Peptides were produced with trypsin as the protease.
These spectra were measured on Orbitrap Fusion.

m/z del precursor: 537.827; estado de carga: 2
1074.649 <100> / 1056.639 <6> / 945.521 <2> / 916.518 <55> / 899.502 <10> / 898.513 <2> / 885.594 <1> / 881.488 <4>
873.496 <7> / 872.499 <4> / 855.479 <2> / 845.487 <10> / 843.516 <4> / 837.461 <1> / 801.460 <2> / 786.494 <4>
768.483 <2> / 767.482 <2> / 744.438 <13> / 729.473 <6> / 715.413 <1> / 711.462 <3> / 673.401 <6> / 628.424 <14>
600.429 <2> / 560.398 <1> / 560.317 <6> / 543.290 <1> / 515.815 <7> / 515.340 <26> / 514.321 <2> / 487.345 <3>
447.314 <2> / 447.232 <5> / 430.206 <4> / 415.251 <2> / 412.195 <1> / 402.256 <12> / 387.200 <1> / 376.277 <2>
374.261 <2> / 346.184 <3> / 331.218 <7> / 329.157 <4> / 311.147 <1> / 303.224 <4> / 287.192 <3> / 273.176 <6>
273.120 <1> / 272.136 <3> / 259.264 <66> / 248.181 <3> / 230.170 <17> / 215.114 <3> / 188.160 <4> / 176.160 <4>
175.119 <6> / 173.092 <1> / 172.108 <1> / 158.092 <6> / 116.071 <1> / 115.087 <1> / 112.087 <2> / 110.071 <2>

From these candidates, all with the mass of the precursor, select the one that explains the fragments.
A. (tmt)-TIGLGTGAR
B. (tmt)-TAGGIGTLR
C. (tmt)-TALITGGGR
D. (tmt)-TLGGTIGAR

It's C: (tmt)-TALITGGGR. Count of matched b and y ions: 3 for A, 5 for B, 13 for C and 3 for D.

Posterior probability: 0.99
Ions assigned: precursor at 1074.649 | b3 at 515.340 | intact tag at 230.170 | b4 at 628.424 | y8 at 744.438 | b2 at 402.256 | b1 at 331.218 | y7 at 673.401 | y1 at 175.119 | b5 at 729.473 | y6 at 560.317 | y1-NH3 at 158.092 | y5 at 447.232 | y4-NH3 at 329.157 | b7 at 843.516 | a1 at 303.224 | y5-NH3 at 430.206 | b6 at 786.494 | a3 at 487.345 | y3-NH3 at 272.136 | b5-H2O at 711.462 | y2-NH3 at 215.114 | y4 at 346.184 | a2 at 374.261 | a4 at 600.429 | b6-H2O at 768.483 | imm(R-NH3) at 112.087 | y6-NH3 at 543.290 | int. TGGG at 273.120